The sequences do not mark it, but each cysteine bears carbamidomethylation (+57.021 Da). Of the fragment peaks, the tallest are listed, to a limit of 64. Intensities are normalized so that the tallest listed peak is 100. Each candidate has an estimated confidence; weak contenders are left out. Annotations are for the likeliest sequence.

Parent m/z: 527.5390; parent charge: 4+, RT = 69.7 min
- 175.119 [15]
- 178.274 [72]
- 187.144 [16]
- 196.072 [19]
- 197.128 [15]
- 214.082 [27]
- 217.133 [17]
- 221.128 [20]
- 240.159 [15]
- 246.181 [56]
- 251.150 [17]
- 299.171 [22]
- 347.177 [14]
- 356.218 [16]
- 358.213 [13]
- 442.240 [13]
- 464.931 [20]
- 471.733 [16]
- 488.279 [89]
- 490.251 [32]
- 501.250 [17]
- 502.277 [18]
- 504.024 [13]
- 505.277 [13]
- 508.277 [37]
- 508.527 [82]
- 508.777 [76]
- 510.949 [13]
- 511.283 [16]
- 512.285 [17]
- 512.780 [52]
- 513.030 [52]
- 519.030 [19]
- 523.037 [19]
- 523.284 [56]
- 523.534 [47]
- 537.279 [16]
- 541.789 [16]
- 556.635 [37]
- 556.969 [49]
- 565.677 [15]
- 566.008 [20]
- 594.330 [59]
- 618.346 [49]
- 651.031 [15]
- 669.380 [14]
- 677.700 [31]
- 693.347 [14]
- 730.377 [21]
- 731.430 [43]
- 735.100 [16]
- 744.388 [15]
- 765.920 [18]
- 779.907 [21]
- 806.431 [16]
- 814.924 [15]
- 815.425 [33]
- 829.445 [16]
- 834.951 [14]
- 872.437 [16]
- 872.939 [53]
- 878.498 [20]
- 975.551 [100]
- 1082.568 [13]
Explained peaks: y2 +VK (246.181), y4 +DE (490.251), y5 +K (618.346), y6 +L (731.430), y7 +F (878.498), y8 +P (975.551), y8++ (488.279), y13++ (765.920), y13+++ (510.949), y14+++ +H (556.635), y15+++ +L (594.330), y17+++ +GL (651.031), b2 +[Acetyl]-NG (214.082), b2-H2O (196.072), b9-H2O++ (501.250), a3 (299.171), prec-H2O++++ (523.037), prec-NH3++++ (523.284), int. LPF (358.213), int. PFLKDE (730.377), y13+++ iso1 (511.283), prec-NH3++++ iso1 (523.534), y14+++ iso1 (556.969)
Proposed sequence: [Acetyl]-NGLLHGHFTLPFLKDEVK
Reliability: 60%
Observed mass: 2106.127 Da

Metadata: Digestion enzyme: trypsin. Tandem mass spectra were obtained on Orbitrap Fusion Lumos.